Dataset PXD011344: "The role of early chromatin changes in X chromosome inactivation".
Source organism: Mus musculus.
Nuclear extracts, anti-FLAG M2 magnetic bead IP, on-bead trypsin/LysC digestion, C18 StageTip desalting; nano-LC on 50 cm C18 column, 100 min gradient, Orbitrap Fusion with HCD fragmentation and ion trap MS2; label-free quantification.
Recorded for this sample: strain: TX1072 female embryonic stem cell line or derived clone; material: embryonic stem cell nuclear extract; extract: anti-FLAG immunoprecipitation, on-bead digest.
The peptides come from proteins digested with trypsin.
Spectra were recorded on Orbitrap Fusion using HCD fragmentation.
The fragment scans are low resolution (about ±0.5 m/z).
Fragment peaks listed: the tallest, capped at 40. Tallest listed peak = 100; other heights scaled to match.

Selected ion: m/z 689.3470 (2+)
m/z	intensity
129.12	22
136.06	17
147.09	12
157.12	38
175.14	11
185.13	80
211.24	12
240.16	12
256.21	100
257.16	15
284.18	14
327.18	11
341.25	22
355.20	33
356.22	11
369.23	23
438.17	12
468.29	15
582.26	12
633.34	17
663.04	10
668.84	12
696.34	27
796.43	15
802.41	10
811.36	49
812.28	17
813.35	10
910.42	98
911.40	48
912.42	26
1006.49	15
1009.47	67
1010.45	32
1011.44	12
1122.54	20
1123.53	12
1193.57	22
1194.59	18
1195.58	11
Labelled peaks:
129.12,y1-H2O
147.09,y1
157.12,a2
185.13,b2
256.21,b3
341.25,a4
369.23,b4
438.17,y4
468.29,b5
582.26,y6
696.34,y7
796.43,b8
811.36,y8
812.28,y8 isotope
910.42,y9
911.40,y9 isotope
1009.47,y10
1010.45,y10 isotope
1122.54,y11
1123.53,y11 isotope
1193.57,y12
1194.59,y12 isotope
Interpretation: IAALVVDNGSGMCK, high
Modifications: none
Molecular formula: C57H100N16O19S2
Calculated monoisotopic mass: 1376.6792 Da
Error: +0.2 ppm
Intensity explained: 74%
Bond coverage: 9 of 13
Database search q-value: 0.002
Protein match: Actin, cytoplasmic 1 (Actb, P60710)
Species: Mus musculus
Cleavage: one end was not made by the enzyme